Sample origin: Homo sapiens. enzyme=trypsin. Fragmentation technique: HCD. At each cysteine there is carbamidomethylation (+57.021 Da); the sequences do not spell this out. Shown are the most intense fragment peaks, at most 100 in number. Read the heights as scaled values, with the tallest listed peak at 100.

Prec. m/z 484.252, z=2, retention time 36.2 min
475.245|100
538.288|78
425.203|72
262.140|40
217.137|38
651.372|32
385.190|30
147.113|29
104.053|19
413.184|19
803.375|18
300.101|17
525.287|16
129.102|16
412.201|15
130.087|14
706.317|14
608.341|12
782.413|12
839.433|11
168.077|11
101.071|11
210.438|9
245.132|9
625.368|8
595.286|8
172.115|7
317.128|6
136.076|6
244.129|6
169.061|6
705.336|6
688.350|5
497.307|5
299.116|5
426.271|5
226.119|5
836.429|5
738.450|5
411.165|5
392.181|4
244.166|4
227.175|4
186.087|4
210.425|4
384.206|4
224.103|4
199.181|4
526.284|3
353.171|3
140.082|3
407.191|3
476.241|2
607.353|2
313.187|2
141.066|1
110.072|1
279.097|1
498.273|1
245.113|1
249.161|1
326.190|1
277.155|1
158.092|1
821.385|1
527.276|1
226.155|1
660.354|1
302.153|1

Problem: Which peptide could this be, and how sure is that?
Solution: QGMIIYDK, 99%

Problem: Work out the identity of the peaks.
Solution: 101.071 = a1 | 104.053 = immonium M | 129.102 = y1-H2O | 130.087 = y1-NH3 | 136.076 = immonium Y | 147.113 = y1 | 158.092 = a2 | 168.077 = b2-H2O | 169.061 = b2-NH3 | 186.087 = b2 | 199.181 = internal II-CO | 217.137 = internal MI-CO | 227.175 = internal II | 244.129 = y2-H2O | 245.113 = y2-NH3 | 245.132 = internal MI | 249.161 = internal IY-CO | 262.140 = y2 | 277.155 = internal IY | 279.097 = internal YD | 299.116 = b3-H2O | 300.101 = b3-NH3 | 302.153 = internal GMI | 317.128 = b3 | 326.190 = y5^2 | 392.181 = internal IYD | 407.191 = y3-H2O | 412.201 = b4-H2O | 413.184 = b4-NH3 | 425.203 = y3 | 475.245 = precursor-H2O^2 | 525.287 = b5-H2O | 538.288 = y4 | 651.372 = y5 | 688.350 = b6-H2O | 782.413 = y6 | 803.375 = b7-H2O | 821.385 = b7 | 839.433 = y7

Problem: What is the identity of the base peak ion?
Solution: m/z 475.245 is labelled precursor-H2O^2, which refers to the whole peptide after loss of water.